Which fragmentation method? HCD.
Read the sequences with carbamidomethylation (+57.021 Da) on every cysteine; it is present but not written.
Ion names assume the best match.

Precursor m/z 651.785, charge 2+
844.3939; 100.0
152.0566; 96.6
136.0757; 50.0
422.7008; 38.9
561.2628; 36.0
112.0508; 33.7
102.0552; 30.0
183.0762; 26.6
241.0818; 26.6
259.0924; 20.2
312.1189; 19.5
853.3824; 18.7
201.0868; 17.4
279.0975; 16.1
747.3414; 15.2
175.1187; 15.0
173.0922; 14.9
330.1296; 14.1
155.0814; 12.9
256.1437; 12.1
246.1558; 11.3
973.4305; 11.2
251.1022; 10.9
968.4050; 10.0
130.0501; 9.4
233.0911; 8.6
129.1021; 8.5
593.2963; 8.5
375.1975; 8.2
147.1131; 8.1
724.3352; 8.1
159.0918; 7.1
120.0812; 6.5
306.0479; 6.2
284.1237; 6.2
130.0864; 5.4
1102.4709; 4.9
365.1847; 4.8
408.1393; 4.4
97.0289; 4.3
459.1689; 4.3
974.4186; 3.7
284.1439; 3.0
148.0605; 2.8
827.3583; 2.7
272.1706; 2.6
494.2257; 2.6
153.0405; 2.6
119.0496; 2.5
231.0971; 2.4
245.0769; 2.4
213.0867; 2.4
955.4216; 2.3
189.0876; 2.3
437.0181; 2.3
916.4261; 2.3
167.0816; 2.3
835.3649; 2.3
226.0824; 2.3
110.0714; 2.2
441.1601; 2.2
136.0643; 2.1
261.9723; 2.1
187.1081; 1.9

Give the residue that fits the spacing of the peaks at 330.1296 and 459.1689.
The spacing of 129.0393 matches glutamate (E), whose residue mass is 129.0426.

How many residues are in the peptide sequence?
11 residues long.

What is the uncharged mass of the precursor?
Take the m/z, subtract 1.00728, multiply what remains by 2, and you get 1301.555 Da.

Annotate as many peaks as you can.
175.1187	y(1)
246.1558	y(2)
375.1975	y(3)
561.2628	y(5)
747.3414	y(6)
844.3939	y(7)
422.7008	y(7)^2
973.4305	y(8)
1102.4709	y(9)
201.0868	b(2)
330.1296	b(3)
459.1689	b(4)
955.4216	y(8)-H2O
183.0762	b(2)-H2O
312.1189	b(3)-H2O
441.1601	b(4)-H2O
102.0552	a(1)
173.0922	a(2)
231.0971	EE-CO internal
241.0818	EE-H2O internal
259.0924	EE internal
159.0918	immonium W

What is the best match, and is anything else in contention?
EAEEPWGEEAR
Reliability: high, 99%
Also possible: n/a

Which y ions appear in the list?
y1, y2, y3, y5, y6, y7, y8 and y9.

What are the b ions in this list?
b2, b3 and b4.

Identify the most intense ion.
Assignment for m/z 844.3939: y(7), i.e. the last 7 residues (PWGEEAR), charge 1+.

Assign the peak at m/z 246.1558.
Identity of m/z 246.1558: y(2) - the last 2 residues (AR), charge 1+.